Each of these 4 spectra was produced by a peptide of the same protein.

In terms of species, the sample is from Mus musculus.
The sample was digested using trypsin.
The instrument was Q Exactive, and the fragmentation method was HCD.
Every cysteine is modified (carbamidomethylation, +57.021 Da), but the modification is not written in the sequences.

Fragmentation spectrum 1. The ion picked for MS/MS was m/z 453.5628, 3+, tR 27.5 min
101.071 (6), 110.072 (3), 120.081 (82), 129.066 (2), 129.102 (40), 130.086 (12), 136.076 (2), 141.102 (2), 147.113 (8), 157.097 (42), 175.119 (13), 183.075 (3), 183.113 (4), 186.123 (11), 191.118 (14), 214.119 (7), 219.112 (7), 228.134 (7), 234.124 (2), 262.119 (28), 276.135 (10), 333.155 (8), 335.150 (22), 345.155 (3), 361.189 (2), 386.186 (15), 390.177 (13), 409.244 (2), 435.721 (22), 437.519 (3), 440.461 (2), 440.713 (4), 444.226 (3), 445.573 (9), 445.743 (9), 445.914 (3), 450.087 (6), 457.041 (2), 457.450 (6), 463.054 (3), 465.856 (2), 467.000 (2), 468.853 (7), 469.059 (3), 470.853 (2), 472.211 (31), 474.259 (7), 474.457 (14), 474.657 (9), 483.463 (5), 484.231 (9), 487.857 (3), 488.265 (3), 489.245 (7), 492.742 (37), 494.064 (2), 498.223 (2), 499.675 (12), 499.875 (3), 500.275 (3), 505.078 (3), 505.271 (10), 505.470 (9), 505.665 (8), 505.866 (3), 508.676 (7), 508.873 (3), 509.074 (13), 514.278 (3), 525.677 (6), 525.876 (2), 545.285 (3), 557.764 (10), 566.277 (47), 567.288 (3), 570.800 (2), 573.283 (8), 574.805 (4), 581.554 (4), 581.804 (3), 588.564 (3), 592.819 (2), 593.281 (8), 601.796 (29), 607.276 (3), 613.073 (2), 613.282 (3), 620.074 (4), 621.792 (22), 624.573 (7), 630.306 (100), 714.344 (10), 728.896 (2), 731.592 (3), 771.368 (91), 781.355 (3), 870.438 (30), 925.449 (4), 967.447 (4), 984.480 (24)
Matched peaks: 101.071 is internal-GA-CO | 110.072 is immonium H | 120.081 is immonium F | 129.066 is internal-GA | 129.102 is a2 | 157.097 is b2 | 175.119 is y1 | 186.123 is internal-NV-CO | 191.118 is internal-AF-CO | 214.119 is internal-NV | 219.112 is internal-AF | 228.134 is b3 | 234.124 is internal-FN-CO | 262.119 is internal-FN | 276.135 is internal-GAF | 333.155 is internal-AFN | 335.150 is y2 | 361.189 is internal-FNV | 386.186 is y5^2 | 390.177 is internal-GAFN | 435.721 is y6^2 | 472.211 is y3 | 484.231 is y7-NH3^2 | 489.245 is b5 | 492.742 is y7^2 | 557.764 is y8-NH3^2 | 566.277 is y8^2 | 593.281 is y9-NH3^2 | 601.796 is y9^2 | 621.792 is y10-NH3^2 | 630.306 is y10^2 | 714.344 is y4 | 771.368 is y5 | 870.438 is y6 | 967.447 is y7-NH3 | 984.480 is y7
Potential peptides:
#1 VGAFNVGK(gg)HCR: 0.99

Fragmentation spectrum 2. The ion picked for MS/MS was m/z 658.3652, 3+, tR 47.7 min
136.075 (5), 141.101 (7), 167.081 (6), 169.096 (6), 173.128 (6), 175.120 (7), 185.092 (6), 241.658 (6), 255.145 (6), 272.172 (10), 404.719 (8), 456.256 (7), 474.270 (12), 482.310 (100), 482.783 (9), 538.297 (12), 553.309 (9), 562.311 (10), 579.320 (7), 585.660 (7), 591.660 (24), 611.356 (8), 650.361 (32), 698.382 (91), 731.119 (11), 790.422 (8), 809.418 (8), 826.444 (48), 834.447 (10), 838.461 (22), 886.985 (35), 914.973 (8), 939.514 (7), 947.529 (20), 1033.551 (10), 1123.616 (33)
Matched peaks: 141.101 is internal-PA-CO | 167.081 is internal-SP-H2O | 169.096 is internal-PA | 173.128 is a2 | 175.120 is y1 | 185.092 is internal-SP | 241.658 is y4^2 | 255.145 is y2-NH3 | 272.172 is y2 | 404.719 is y7-H2O^2 | 456.256 is internal-AAK(gg)A | 474.270 is b9^2 | 482.310 is y4 | 553.309 is y10-H2O^2 | 562.311 is y10^2 | 591.660 is y16^3 | 611.356 is y5 | 650.361 is internal-PPAAK(gg)A | 698.382 is y6 | 809.418 is y7-NH3 | 826.444 is y7 | 838.461 is y15^2 | 886.985 is y16^2 | 939.514 is y8 | 947.529 is b9 | 1123.616 is y10
Potential peptides:
#1 LSPPAAK(gg)APSLQSEPLPR: 0.99

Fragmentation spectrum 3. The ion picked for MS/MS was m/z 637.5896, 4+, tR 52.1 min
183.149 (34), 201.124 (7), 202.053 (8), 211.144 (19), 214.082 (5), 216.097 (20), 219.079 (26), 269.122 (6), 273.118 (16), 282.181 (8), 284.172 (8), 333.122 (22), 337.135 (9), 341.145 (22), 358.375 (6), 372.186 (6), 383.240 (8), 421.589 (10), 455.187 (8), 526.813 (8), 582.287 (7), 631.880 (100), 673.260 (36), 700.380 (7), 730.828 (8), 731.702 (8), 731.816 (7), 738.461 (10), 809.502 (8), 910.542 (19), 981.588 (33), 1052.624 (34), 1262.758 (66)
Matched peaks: 183.149 is internal-PI-CO | 211.144 is internal-PI | 216.097 is internal-NT | 219.079 is b2 | 269.122 is b3-CH4SO | 273.118 is internal-NTG | 282.181 is internal-PIA | 284.172 is y2 | 333.122 is b3 | 341.145 is internal-PQD | 372.186 is internal-NTGV | 383.240 is y3 | 421.589 is y11^3 | 455.187 is internal-NPQD | 526.813 is y9^2 | 582.287 is internal-PQDLQ | 631.880 is y11^2 | 673.260 is b6 | 738.461 is y5 | 809.502 is y6 | 910.542 is y7 | 981.588 is y8 | 1052.624 is y9 | 1262.758 is y11
Potential peptides:
#1 AM(ox)NPQDLQNTGVPIAATAK(gg)LVHK: 0.99

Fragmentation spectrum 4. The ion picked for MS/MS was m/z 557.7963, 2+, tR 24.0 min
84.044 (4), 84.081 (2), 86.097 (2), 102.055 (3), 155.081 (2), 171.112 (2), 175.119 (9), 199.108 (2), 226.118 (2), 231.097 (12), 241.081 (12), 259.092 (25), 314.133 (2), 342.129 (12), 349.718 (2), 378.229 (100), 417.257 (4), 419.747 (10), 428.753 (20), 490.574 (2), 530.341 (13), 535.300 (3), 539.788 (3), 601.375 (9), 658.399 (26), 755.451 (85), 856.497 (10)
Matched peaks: 84.044 is immonium E-H2O | 86.097 is immonium L/I | 102.055 is a1 | 155.081 is internal-PG | 171.112 is internal-TP-CO | 175.119 is y1 | 199.108 is internal-TP | 226.118 is internal-PGA | 231.097 is a2 | 241.081 is b2-H2O | 259.092 is b2 | 342.129 is b3-H2O | 378.229 is y6^2 | 417.257 is y2 | 419.747 is y7-H2O^2 | 428.753 is y7^2 | 530.341 is y3 | 601.375 is y4 | 658.399 is y5 | 755.451 is y6 | 856.497 is y7
Potential peptides:
#1 EETPGALK(gg)R: 0.99

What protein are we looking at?
Rab3 GTPase-activating protein non-catalytic subunit (Rab3gap2, Q8BMG7).

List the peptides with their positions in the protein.
EETPGALKR (27-35), VGAFNVGKHCR (484-494), LSPPAAKAPSLQSEPLPR (905-922), AMNPQDLQNTGVPIAATAKLVHK (1316-1338).

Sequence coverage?
61/1366 residues (4%).